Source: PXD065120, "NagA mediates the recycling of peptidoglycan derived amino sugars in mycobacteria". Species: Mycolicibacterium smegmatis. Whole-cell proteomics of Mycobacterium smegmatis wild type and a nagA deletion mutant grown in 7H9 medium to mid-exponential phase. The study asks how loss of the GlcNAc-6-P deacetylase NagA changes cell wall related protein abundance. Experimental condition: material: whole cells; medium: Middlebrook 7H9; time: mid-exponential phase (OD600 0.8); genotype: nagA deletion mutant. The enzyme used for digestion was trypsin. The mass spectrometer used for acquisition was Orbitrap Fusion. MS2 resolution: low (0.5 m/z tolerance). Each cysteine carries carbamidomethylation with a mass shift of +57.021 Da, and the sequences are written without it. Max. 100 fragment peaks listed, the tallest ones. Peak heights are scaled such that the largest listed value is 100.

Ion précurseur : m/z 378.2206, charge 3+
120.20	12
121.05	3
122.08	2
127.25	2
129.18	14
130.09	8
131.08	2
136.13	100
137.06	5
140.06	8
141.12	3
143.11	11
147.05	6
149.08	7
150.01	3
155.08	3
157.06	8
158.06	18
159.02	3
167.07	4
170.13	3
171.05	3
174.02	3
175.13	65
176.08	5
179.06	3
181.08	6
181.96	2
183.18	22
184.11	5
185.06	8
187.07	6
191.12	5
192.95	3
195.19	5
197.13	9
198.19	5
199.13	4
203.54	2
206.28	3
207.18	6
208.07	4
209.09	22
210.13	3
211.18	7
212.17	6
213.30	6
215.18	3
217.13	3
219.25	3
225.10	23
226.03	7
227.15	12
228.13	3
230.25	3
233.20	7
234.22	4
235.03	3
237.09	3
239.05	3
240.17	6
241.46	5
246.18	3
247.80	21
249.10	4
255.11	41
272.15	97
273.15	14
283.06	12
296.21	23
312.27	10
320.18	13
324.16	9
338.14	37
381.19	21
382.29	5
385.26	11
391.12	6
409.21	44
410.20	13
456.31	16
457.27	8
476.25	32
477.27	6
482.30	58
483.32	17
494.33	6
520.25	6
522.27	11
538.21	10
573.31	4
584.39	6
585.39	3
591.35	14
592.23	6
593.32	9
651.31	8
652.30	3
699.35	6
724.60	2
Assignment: LSHAIEPIPR - near certain, 99%
Modifications: none
Molecular formula: C51H85N15O14
Precursor mass error: -0.1 ppm
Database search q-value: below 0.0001
Protein: Ectoine hydroxylase (MSMEI_3808, I7GAT4)
Location: 24-33
Organism: Mycolicibacterium smegmatis
Order not fixed by the main ion series: L1-H3
Marked peaks:
* 175.13 = y1
* 272.15 = y2
* 385.26 = y3
* 482.30 = y4
* 338.14 = b3
* 409.21 = b4
* 522.27 = b5
* 651.31 = b6
* 158.06 = y1-NH3
* 255.11 = y2-NH3
* 593.32 = y5-H2O
* 183.18 = b2-H2O
* 320.18 = b3-H2O
* 381.19 = a4
* 410.20 = b4 isotope
* 483.32 = y4 isotope
* 652.30 = b6 isotope